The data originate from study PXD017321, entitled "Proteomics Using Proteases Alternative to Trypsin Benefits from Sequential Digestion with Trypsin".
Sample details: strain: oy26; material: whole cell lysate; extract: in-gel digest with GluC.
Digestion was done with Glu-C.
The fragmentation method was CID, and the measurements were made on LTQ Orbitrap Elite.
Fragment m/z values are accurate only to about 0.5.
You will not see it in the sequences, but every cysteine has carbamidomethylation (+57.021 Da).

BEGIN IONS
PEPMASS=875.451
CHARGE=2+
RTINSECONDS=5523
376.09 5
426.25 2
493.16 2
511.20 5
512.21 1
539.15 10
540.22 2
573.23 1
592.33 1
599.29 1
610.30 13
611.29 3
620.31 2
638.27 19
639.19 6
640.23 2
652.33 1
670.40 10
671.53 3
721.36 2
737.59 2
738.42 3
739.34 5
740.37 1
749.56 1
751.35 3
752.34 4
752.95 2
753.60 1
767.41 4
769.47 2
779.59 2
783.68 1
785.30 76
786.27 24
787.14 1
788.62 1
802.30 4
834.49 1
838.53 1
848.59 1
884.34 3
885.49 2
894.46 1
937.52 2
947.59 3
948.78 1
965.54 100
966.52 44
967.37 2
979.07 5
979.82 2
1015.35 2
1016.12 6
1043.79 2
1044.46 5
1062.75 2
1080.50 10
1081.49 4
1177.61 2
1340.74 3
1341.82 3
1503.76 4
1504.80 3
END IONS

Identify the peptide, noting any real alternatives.
- ILEKDAPVVPDYYVE - near certain, 99%

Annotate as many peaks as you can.
965.54 b9 | 785.30 y6 | 966.52 b9+i | 786.27 y6+i | 670.40 b6 | 1080.50 y9 | 739.34 a7 | 1044.46 b10-H2O | 767.41 b7 | 1081.49 y9+i | 752.34 b13^2 | 1503.76 b13 | 947.59 b9-H2O | 1504.80 b13+i | 1341.82 b12+i | 1340.74 b12 | 884.34 y7 | 671.53 b6+i | 937.52 a9 | 1062.75 b10 | 885.49 y7+i | 1177.61 b11 | 948.78 b9-H2O+i | 573.23 y4

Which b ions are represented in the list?
b6, b7, b9, b10, b11, b12 and b13.

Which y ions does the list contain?
y4, y6, y7 and y9.